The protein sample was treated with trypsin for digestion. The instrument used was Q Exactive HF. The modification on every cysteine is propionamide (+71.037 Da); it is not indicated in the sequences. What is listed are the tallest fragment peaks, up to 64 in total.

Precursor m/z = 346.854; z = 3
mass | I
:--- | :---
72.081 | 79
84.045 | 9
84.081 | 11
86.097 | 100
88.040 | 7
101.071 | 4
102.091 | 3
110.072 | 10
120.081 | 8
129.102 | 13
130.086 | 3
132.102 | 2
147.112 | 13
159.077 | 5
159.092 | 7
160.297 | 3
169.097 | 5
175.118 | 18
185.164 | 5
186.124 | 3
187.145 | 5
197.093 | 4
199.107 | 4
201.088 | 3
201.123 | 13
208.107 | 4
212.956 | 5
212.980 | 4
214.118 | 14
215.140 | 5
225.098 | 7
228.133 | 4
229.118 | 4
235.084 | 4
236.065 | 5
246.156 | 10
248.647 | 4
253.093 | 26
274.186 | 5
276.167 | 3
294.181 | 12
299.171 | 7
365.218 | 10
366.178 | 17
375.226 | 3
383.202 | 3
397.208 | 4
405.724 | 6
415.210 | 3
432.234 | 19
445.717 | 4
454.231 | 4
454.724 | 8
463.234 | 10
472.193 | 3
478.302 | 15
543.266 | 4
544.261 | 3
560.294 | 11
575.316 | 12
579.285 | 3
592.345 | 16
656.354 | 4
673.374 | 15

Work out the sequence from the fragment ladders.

With a charge of 3+, the precursor at m/z 346.854 amounts to 1037.540 Da as a neutral molecule.

From the C-terminus, the y series, with water plus one proton (19.018) as its origin:
y1 175.118: +156.100 = R
y2 246.156: +71.038 = A
y3 432.234: +186.078 = W
y4 560.294: +128.060 = Q
y5 673.374: +113.080 = L/I
What remains between the final y ion and the whole peptide (MH+)? 365.17 = a gap that this step does not resolve

Take a proton (1.007) as the start and read the b series from the N-terminus:
b2 229.118: +228.111 = a mass that would fit D + L/I, or E + V, or M + P
b3 366.178: +137.060 = H

These steps get as far as <gap 228.111>HLQWAR, leaving the gaps open. L stands for leucine or isoleucine, which have the same mass.

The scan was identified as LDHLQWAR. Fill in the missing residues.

LD weighs 228.111, for the gap of 228.111.
The peptide's calculated mass is 1037.541 Da.

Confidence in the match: 99%
Labelled peaks: immonium Q-NH3 84.045 | immonium L/I 86.097 | immonium D 88.040 | immonium Q 101.071 | immonium H 110.072 | immonium W 159.092 | y1 175.118 | a2 201.123 | y3-NH3++ 208.107 | int DH-CO 225.098 | b2 229.118 | y2 246.156 | int DH 253.093 | b3 366.178 | b6++ 397.208 | y6++ 405.724 | y3-NH3 415.210 | y3 432.234 | y7-H2O++ 454.231 | y7-NH3++ 454.724 | y7++ 463.234 | y4-NH3 543.266 | y4 560.294 | y5-NH3 656.354 | y5 673.374